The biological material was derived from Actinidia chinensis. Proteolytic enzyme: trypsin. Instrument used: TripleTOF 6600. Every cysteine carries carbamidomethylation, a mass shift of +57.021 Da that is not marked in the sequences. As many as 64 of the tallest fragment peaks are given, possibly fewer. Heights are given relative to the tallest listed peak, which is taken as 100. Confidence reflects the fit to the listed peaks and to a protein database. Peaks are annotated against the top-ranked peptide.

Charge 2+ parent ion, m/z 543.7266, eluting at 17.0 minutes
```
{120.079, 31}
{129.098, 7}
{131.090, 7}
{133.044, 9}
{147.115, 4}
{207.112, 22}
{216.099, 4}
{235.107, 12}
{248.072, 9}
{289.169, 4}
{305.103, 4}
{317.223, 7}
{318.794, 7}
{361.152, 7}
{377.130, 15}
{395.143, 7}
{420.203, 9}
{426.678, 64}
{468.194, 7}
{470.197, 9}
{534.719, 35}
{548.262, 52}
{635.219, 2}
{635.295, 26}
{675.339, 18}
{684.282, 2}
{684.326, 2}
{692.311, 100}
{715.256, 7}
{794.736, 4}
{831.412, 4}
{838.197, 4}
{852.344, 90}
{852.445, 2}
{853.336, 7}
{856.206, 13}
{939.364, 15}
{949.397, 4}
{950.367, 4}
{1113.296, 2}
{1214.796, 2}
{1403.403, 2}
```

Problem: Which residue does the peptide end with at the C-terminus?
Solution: That is arginine (R).

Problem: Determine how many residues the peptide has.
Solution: The peptide is 10 residues long.

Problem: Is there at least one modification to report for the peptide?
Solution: No modifications to list.

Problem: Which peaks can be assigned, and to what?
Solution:
mz,ion
692.311,y7
852.344,y8
426.678,y8^2+
548.262,y5
534.719,precursor-H2O^2+
120.079,imm. F
635.295,y6
207.112,a2
377.130,b3-H2O
939.364,y9
235.107,b2
133.044,imm. C(cam)
248.072,int. SC
420.203,y3
470.197,y9^2+
395.143,b3
216.099,int. SGA

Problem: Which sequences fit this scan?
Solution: FSCGSGAMNR
Confidence: 0.99

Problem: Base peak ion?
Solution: What appears at m/z 692.311 is y7, namely the last 7 residues (GSGAMNR), charge 1+.

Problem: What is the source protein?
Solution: leucine--tRNA ligase (CEY00_Acc09768, A0A2R6R3Y6), residues 842 to 851.

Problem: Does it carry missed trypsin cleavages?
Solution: Missed sites: 0.

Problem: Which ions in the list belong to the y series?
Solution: y3, y5, y6, y7, y8 and y9.